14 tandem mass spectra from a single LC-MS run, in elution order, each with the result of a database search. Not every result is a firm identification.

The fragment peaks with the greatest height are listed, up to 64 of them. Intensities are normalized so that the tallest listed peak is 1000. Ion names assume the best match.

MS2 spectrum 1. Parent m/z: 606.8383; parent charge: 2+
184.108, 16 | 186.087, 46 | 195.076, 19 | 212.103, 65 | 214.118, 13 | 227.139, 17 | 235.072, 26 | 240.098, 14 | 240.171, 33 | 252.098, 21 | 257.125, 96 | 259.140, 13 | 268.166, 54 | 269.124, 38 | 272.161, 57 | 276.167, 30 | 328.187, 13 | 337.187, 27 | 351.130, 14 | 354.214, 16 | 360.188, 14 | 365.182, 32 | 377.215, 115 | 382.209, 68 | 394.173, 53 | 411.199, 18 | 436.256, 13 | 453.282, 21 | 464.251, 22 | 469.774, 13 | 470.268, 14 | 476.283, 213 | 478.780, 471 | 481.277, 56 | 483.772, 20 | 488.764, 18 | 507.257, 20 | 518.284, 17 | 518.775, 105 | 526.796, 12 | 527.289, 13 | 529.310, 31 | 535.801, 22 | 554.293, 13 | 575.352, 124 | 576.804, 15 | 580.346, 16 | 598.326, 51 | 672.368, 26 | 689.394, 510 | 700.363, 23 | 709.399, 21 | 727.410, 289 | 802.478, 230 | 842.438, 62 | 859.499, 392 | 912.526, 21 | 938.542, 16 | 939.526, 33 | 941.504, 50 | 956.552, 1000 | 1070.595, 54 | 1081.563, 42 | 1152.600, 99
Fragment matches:
276.167,y(2) +TR
377.215,y(3) +T
476.283,y(4) +V
575.352,y(5) +V
689.394,y(6) +N
802.478,y(7) +I
859.499,y(8) +G
956.552,y(9) +P
478.780,y(9)^2
1070.595,y(10) +N
535.801,y(10)^2
257.125,b(3) +AAN
411.199,b(5) +PG
259.140,y(2)-17
360.188,y(3)-17
672.368,y(6)-17
938.542,y(9)-18
939.526,y(9)-17
469.774,y(9)-18^2
470.268,y(9)-17^2
526.796,y(10)-18^2
527.289,y(10)-17^2
240.098,b(3)-17
394.173,b(5)-17
507.257,b(6)-17
598.326,p-17^2
184.108,internal NP-28
186.087,internal AN
212.103,internal NP
214.118,internal NV
268.166,internal PGI
269.124,internal NPG
382.209,internal NPGI
481.277,internal PGINV
580.346,internal PGINVV
Match: AANPGINVVTTR
Confidence in the match: 0.99
Matched intensity: 77%
Backbone bonds with an ion: 9 of 11
Taxon: Chlorobaculum tepidum
Measured neutral mass: 1211.662 Da
Apparently also in the isolation window: SAIVDPTPGVTR [z=2] - b(3) 272.161, y(5) 529.310, y(7) 727.410, y(8) 842.438, y(9) 941.504

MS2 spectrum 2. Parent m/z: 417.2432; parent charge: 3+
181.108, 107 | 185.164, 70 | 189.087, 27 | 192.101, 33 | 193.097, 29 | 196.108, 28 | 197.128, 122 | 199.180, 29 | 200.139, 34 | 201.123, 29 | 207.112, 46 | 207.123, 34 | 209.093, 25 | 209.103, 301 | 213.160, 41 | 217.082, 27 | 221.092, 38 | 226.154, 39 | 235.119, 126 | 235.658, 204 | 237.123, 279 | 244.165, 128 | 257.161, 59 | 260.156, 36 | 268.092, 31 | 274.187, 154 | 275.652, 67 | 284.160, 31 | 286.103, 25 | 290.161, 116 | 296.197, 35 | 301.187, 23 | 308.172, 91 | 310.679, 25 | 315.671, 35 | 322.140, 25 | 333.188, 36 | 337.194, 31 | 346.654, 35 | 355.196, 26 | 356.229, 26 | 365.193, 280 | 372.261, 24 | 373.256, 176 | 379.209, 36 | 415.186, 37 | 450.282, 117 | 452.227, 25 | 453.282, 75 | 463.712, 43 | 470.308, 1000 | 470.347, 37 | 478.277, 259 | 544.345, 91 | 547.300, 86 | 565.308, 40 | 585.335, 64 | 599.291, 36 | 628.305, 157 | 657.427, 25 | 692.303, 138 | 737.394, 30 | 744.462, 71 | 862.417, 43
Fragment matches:
244.165,y(2) +PK
372.261,y(3) +K
544.345,y(5) +TA
657.427,y(6) +L
744.462,y(7) +S
322.140,b(3) +TYG
226.154,y(2)-18
237.123,a(2)
Match: TYGALSLTAKPK
Confidence in the match: 0.90
Matched intensity: 12%
Backbone bonds with an ion: 6 of 11
Taxon: Chlorobaculum tepidum
Measured neutral mass: 1248.708 Da
Apparently also in the isolation window: HAVGLSTDPVVR [z=3] - b(2) 209.103, y(2) 274.187, b(3) 308.172, b(4) 365.193, y(3) 373.256, y(4) 470.308, b(5) 478.277, b(6) 565.308, y(5) 585.335

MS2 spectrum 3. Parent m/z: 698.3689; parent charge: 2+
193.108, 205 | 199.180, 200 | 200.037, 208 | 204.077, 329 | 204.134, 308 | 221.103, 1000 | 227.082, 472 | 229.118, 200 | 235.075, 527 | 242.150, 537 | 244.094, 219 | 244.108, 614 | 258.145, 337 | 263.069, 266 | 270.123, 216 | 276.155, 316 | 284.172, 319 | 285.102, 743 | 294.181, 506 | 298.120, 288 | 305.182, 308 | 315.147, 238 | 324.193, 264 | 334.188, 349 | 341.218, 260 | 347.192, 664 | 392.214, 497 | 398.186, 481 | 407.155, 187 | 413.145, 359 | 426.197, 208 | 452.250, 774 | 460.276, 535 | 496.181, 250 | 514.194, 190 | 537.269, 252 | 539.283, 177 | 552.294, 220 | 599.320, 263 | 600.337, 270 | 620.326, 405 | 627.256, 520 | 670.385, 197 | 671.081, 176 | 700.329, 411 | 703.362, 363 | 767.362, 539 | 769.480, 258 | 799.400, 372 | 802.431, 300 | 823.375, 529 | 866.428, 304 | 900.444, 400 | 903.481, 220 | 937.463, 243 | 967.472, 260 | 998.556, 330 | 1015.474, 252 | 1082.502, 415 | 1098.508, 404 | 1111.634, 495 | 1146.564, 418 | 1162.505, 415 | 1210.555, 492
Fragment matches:
276.155,y(2) +EK
347.192,y(3) +A
460.276,y(4) +L
769.480,y(7) +PVI
998.556,y(9) +DN
1111.634,y(10) +L
285.102,b(2) +M[Oxidation]H
398.186,b(3) +L
627.256,b(5) +DN
823.375,b(7) +PV
258.145,y(2)-18
221.103,b(2)-64
334.188,b(3)-64
426.197,internal DNPV
Match: M[Oxidation]HLDNPVILAEK
Confidence in the match: 0.99
Matched intensity: 29%
Backbone bonds with an ion: 7 of 11
Taxon: Chlorobaculum tepidum
Measured neutral mass: 1394.723 Da
Apparently also in the isolation window: WGADTVM[Oxidation]DLSTGK [z=2] - y(2) 204.134, b(2) 244.108, y(3) 305.182, b(3) 315.147, y(4) 392.214, y(6) 620.326, y(7) 767.362, y(8) 866.428, y(9) 967.472, y(10) 1082.502, y(12) 1210.555

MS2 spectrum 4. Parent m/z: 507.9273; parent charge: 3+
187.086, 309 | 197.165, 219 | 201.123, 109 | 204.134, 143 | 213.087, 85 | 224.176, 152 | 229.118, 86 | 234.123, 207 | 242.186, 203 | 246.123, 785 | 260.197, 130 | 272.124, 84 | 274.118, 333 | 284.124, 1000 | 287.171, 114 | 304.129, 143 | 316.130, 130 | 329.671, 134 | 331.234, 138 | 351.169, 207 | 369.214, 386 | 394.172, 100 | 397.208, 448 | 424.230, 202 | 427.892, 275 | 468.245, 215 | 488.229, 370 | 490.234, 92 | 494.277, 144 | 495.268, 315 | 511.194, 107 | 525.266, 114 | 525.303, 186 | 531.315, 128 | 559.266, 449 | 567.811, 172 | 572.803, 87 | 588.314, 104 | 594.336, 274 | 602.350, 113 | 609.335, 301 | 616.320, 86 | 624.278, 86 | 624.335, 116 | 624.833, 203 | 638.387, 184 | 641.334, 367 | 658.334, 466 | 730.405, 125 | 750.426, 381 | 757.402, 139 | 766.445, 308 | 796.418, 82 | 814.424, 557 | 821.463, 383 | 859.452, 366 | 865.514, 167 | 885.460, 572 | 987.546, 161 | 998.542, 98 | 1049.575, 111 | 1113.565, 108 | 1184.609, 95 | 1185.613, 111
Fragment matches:
260.197,y(2) +LK
331.234,y(3) +A
531.315,y(5) +AE
602.350,y(6) +A
730.405,y(7) +Q
859.452,y(8) +E
987.546,y(9) +K
494.277,y(9)^2
567.811,y(10)^2 +F
624.833,y(11)^2 +N
274.118,b(2) +SW
616.320,y(11)-17^2
246.123,a(2)
Match: SWNFKEQAAEALK
Confidence in the match: 0.99
Matched intensity: 20%
Backbone bonds with an ion: 9 of 12
Taxon: Chlorobaculum tepidum
Measured neutral mass: 1520.760 Da
Apparently also in the isolation window: KLPADIAGVVAHGM[Oxidation]K [z=3] - b(2) 242.186, y(3) 351.169, y(4) 488.229, b(5) 525.303, y(5) 559.266, b(6) 638.387, y(6) 658.334, y(7) 757.402, b(8) 766.445, y(8) 814.424, b(9) 865.514, y(9) 885.460, y(10) 998.542, y(11) 1113.565, y(12) 1184.609

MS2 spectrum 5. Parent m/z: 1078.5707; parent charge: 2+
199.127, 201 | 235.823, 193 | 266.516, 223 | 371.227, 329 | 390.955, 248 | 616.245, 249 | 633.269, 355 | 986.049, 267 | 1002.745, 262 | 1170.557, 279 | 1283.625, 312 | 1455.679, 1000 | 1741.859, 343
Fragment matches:
1170.557,b(11)
1283.625,b(12) +I
1455.679,b(14) +GD
371.227,y(3)-17
Match: VNGQTVRDENGIGDLSLQLK
Confidence in the match: 0.60
Measured neutral mass: 2155.127 Da

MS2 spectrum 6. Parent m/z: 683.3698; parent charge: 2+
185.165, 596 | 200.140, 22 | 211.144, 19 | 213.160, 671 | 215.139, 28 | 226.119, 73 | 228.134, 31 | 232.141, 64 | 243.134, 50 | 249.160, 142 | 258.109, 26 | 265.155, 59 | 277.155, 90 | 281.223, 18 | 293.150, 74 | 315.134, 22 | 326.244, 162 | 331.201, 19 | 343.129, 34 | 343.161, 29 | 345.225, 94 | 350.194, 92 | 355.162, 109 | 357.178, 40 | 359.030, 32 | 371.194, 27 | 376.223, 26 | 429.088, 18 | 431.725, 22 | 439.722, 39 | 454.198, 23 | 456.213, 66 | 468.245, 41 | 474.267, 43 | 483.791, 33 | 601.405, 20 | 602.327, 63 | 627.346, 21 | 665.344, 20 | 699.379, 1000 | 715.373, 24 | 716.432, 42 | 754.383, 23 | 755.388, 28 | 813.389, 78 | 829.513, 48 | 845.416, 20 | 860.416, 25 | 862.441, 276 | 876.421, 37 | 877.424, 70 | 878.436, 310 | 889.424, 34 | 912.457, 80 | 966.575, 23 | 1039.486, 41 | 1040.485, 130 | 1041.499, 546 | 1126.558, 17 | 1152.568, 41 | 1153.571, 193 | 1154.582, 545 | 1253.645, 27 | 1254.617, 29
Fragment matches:
1153.571,y(10)
213.160,b(2) +VI
185.165,a(2)
Match: VINM[Oxidation]GSKGRLM[Oxidation]K
Confidence in the match: 0.60
Measured neutral mass: 1364.725 Da

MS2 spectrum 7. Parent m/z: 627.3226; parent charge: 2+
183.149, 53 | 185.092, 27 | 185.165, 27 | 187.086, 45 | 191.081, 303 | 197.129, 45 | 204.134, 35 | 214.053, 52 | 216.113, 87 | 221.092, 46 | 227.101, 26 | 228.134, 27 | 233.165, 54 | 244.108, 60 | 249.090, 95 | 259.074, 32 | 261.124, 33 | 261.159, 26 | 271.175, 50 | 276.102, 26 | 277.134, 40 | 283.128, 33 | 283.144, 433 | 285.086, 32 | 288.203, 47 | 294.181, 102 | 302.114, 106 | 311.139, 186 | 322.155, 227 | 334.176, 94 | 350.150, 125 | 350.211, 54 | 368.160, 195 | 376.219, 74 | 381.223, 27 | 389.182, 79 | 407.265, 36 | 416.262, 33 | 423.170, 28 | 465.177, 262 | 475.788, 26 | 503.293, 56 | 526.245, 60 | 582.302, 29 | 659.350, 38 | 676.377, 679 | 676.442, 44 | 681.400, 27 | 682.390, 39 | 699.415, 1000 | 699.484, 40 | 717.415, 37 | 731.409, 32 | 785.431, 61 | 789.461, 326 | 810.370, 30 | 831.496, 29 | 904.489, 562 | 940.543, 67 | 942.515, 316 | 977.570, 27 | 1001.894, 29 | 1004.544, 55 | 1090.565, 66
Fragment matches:
288.203,y(2) +IR
416.262,y(3) +Q
676.377,y(5) +PY
789.461,y(6) +L
904.489,y(7) +D
1090.565,y(8) +W
350.150,b(2) +YW
465.177,b(3) +D
271.175,y(2)-17
659.350,y(5)-17
322.155,a(2)
389.182,internal PYQ
Match: YWDLPYQIR
Confidence in the match: 0.90
Matched intensity: 35%
Backbone bonds with an ion: 6 of 8
Taxon: Chlorobaculum tepidum
Measured neutral mass: 1252.631 Da
Apparently also in the isolation window: FYGWPVSQLR [z=2] - b(2) 311.139, b(3) 368.160, y(4) 503.293, y(6) 699.415, y(8) 942.515

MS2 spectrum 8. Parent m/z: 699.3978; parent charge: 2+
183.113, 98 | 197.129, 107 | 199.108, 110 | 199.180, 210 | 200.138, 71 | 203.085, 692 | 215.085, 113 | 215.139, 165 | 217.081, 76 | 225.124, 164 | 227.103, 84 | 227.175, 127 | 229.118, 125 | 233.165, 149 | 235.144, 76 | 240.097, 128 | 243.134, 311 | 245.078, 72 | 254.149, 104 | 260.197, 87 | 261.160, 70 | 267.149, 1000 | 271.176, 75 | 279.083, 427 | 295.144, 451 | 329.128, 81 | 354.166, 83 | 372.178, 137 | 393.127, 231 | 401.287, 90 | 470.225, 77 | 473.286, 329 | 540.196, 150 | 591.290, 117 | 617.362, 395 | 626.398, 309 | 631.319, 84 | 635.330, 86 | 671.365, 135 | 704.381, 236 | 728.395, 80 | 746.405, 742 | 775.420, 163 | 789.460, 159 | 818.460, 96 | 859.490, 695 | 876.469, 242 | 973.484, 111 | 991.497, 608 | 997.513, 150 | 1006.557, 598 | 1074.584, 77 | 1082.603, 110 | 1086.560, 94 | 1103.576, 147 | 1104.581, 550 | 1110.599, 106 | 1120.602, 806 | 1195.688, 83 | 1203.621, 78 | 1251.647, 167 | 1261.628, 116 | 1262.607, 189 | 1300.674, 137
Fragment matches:
401.287,y(3) +LLR
626.398,y(6) +PAG
789.460,y(7) +Y
473.286,y(8)^2 +R
225.124,b(2) +[Gln->pyro-Glu]-QL
997.513,b(9)
1110.599,b(10) +L
271.176,y(2)-17
197.129,a(2)
1082.603,a(10)
Match: [Gln->pyro-Glu]-QLLDRYPAGLLR
Confidence in the match: 0.90
Matched intensity: 11%
Backbone bonds with an ion: 6 of 11
Taxon: Chlorobaculum tepidum
Measured neutral mass: 1396.781 Da
Apparently also in the isolation window: FFIDTASLDEIK [z=2] - y(2) 260.197, b(2) 295.144, y(6) 704.381, y(7) 775.420, y(8) 876.469, y(9) 991.497, y(10) 1104.581, y(11) 1251.647

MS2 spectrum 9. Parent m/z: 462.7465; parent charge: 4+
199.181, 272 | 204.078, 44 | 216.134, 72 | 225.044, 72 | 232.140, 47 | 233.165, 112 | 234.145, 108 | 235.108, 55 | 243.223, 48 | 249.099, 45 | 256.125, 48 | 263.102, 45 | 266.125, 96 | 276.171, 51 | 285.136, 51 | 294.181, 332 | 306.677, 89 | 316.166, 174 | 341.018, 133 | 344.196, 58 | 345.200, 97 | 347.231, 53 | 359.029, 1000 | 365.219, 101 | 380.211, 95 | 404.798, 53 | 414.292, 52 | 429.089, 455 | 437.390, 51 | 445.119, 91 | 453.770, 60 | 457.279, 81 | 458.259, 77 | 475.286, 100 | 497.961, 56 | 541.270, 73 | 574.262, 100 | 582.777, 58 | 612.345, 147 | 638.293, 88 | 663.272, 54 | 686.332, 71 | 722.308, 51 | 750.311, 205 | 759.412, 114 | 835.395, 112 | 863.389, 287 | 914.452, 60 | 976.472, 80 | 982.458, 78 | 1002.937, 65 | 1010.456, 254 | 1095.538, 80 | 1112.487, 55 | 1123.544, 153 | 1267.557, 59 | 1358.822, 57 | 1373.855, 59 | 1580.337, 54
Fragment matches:
234.145,y(2) +SK
347.231,y(3) +L
475.286,y(4) +Q
612.345,y(5) +H
306.677,y(5)^2
759.412,y(6) +F
380.211,y(6)^2
541.270,y(13)^3
976.472,b(8)
216.134,y(2)-18
457.279,y(4)-18
458.259,y(4)-17
199.181,a(2)
Match: LLFERDDSLFHQLSK
Confidence in the match: 0.99
Matched intensity: 20%
Backbone bonds with an ion: 7 of 14
Taxon: Chlorobaculum tepidum
Measured neutral mass: 1846.957 Da

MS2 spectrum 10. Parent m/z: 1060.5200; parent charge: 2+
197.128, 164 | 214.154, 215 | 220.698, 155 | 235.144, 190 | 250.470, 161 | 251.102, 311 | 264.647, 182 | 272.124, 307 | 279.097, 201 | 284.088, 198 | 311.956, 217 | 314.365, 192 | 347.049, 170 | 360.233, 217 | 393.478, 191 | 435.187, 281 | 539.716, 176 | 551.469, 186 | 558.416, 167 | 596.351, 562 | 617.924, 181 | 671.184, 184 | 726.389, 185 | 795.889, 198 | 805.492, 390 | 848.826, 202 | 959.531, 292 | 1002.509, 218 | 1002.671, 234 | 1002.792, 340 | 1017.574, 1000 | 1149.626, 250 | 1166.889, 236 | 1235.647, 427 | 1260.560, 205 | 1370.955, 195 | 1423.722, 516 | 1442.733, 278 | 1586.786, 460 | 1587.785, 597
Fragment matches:
805.492,y(7)
1017.574,y(9) +PD
1235.647,y(11) +SM
1423.722,y(13) +ST
1586.786,y(14) +Y
272.124,b(3) +GVD
435.187,b(4) +Y
1587.785,y(14) isotope
Match: GVDYVYSTSMPDFALVTVR
Confidence in the match: 0.90
Matched intensity: 36%
Backbone bonds with an ion: 7 of 18
Taxon: Chlorobaculum tepidum
Measured neutral mass: 2119.025 Da

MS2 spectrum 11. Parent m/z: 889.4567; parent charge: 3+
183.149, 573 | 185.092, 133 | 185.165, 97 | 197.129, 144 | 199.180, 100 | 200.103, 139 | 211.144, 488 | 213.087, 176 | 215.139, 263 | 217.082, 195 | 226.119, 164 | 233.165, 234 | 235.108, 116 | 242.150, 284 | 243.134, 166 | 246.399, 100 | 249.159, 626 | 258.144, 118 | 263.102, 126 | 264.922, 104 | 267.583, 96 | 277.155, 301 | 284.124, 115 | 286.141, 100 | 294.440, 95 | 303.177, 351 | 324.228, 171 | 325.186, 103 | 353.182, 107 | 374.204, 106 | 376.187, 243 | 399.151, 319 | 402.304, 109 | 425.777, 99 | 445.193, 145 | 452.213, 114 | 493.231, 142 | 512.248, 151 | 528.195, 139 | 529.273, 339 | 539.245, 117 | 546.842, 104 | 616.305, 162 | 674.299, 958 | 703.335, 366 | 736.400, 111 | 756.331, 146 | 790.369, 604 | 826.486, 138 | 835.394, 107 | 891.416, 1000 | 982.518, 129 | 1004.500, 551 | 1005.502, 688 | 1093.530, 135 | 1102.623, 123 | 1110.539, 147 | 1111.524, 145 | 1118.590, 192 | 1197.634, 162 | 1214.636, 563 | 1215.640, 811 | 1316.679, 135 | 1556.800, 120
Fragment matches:
303.177,y(3) +GAR
529.273,y(5) +PE
616.305,y(6) +S
703.335,y(7) +S
790.369,y(8) +S
891.416,y(9) +T
1004.500,y(10) +L
1214.636,y(12) +PI
277.155,b(2) +YL
493.231,b(4) +TD
1110.539,b(9)
512.248,y(5)-17
249.159,a(2)
284.124,internal PEG
324.228,internal PIL
376.187,internal LDF
445.193,internal TDLD
1005.502,y(10) isotope
1215.640,y(12) isotope
Match: YLTDLDFIEIQTPILTSSSPEGAR
Confidence in the match: 0.90
Matched intensity: 49%
Backbone bonds with an ion: 11 of 23
Taxon: Chlorobaculum tepidum
Measured neutral mass: 2665.348 Da

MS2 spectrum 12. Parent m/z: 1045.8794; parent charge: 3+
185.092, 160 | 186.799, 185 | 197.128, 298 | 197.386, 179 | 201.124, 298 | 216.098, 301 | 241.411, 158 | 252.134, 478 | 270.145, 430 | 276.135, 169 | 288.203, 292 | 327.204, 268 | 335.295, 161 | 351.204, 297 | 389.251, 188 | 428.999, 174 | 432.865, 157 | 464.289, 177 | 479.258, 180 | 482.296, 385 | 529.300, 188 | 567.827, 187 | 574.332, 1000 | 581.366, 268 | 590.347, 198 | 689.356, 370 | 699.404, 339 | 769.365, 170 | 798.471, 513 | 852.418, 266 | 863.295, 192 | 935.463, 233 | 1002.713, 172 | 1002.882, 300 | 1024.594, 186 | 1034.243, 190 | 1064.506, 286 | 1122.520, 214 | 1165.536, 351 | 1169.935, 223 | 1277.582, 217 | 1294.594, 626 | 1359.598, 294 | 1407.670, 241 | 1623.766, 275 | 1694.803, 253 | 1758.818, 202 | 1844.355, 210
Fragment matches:
288.203,y(2) +LR
389.251,y(3) +T
574.332,y(5) +GQ
689.356,y(6) +D
852.418,y(7) +Y
699.404,b(7)
798.471,b(8) +V
935.463,y(8)-64
1064.506,y(9)-64
1294.594,y(11)-64
1407.670,y(12)-64
252.134,internal PAT-18
270.145,internal PAT
327.204,internal NIV
482.296,internal PATVL
581.366,internal PATVLV
Match: VAVTTNIVPATVLVASQLETEM[Oxidation]YDGQTLR
Confidence in the match: 0.90
Matched intensity: 47%
Backbone bonds with an ion: 7 of 28
Taxon: Chlorobaculum tepidum
Measured neutral mass: 3134.616 Da

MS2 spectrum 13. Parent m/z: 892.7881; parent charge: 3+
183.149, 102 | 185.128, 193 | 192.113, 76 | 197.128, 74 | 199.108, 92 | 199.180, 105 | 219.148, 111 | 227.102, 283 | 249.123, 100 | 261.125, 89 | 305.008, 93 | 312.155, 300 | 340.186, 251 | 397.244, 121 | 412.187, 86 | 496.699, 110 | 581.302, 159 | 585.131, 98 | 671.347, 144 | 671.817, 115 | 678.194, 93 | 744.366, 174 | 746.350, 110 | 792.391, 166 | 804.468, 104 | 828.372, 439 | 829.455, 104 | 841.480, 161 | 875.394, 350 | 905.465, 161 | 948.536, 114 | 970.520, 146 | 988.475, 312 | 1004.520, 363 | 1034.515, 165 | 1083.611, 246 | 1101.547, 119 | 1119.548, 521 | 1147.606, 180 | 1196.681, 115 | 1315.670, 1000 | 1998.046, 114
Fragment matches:
581.302,y(5)
744.366,y(6) +Y
1004.520,y(8) +IF
1119.548,y(9) +D
1315.670,y(11) +PV
185.128,b(2) +LA
875.394,b(9)
988.475,b(10) +L
1101.547,b(11) +L
197.128,internal PV
249.123,internal FT
261.125,internal LM[Oxidation]
312.155,internal PVD
412.187,internal YFT
Match: LAESGM[Oxidation]QAALLLM[Oxidation]PVDIFYFTGTR
Confidence in the match: 0.90
Matched intensity: 48%
Backbone bonds with an ion: 9 of 23
Taxon: Chlorobaculum tepidum
Measured neutral mass: 2675.342 Da

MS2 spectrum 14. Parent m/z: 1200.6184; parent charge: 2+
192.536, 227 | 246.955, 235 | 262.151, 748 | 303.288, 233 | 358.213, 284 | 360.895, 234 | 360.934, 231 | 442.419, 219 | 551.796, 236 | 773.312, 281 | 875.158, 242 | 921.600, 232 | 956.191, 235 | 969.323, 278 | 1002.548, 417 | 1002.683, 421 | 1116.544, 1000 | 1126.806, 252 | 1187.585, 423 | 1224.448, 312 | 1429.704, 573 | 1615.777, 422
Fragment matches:
262.151,y(2) +SR
1116.544,y(10)
1187.585,y(11) +A
1429.704,y(13) +LE
1615.777,y(14) +W
358.213,internal PFI
Match: SNPFILLWLEAPLQSWGADSR
Confidence in the match: 0.90
Matched intensity: 45%
Backbone bonds with an ion: 5 of 20
Taxon: Chlorobaculum tepidum
Measured neutral mass: 2399.222 Da

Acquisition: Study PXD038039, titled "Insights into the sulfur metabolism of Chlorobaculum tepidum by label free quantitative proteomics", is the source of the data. The sample was obtained from Chlorobaculum tepidum TLS. Recorded for this sample: material: whole cell lysate; time: 40 hours post incubation. For digestion, trypsin was used. Peptide fragmentation: HCD.